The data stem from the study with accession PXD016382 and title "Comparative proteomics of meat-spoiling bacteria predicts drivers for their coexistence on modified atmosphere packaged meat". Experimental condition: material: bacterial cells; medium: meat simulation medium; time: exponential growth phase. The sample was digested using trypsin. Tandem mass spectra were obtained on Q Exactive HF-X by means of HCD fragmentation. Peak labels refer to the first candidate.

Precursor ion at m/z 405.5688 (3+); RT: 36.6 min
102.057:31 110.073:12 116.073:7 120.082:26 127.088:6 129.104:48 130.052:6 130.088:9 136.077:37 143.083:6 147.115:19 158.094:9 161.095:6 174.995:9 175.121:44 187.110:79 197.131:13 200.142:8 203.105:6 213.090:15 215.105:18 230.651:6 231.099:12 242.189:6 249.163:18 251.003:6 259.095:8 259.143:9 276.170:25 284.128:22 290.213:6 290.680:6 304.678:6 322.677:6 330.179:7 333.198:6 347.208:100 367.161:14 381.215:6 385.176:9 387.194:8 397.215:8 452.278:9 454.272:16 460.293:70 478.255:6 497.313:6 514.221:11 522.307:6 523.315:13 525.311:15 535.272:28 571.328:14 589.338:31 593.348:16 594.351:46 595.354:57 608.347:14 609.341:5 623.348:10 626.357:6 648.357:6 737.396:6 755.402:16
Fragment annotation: 175.121: y1 +R, 276.170: y2 +T, 347.208: y3 +A, 460.293: y4 +I, 230.651: y4++, 589.338: y5 +E, 381.215: y7++ +AT, 242.189: b2 +KL, 454.272: b4 +PD, 525.311: b5 +A, 626.357: b6 +T, 755.402: b7 +E, 158.094: y1-NH3, 259.143: y2-NH3, 330.179: y3-NH3, 571.328: y5-H2O, 478.255: y9-H2O++, 608.347: b6-H2O, 304.678: b6-H2O++, 737.396: b7-H2O, 497.313: a5, 284.128: int. PDA, 385.176: int. PDAT, 397.215: int. LPDA, 514.221: int. PDATE, 102.057: E immonium
Best candidate: KLPDATEIATR
Confidence: 0.99
Formula: C52H91N15O18; Intensity explained: 45%; Cleavages seen: 8 of 10; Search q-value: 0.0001; Observed mass: 1213.685 Da; Order not shown by the fragments: K1-L2, P3-D4